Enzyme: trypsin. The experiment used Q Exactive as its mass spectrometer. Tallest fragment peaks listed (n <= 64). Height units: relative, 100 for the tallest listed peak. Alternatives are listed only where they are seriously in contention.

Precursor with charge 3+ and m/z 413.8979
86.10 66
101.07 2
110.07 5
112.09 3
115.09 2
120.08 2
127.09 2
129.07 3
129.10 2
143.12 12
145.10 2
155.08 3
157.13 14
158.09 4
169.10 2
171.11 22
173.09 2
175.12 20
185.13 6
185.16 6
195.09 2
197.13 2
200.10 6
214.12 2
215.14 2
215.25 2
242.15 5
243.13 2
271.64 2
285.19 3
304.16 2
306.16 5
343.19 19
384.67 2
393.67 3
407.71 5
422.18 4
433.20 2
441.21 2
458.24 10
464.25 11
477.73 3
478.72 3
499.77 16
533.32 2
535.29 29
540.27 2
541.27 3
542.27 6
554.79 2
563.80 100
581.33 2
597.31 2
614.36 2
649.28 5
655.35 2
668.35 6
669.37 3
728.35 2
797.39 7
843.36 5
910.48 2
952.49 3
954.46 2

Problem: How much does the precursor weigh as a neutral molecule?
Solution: Take the m/z, subtract 1.00728, multiply what remains by 3, and you get 1238.672 Da.

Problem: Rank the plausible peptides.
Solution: LGAALEARPGER (confidence 99%)

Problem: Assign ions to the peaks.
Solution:
86.10,imm(L/I)
101.07,int. GA-CO
112.09,imm(R-NH3)
127.09,int. PG-CO
129.07,int. GA
143.12,a2
155.08,int. PG
157.13,int. AL-CO
158.09,y1-NH3
171.11,b2
175.12,y1
185.13,int. AL
200.10,int. GAA
215.14,int. LE-CO
242.15,b3
243.13,int. LE
304.16,y2
343.19,y6++
407.71,y7++
441.21,y4-NH3
458.24,y4
464.25,y8++
499.77,y9++
535.29,y10++
554.79,y11-H2O++
563.80,y11++
597.31,y5-NH3
668.35,y6-NH3
797.39,y7-NH3
910.48,y8-NH3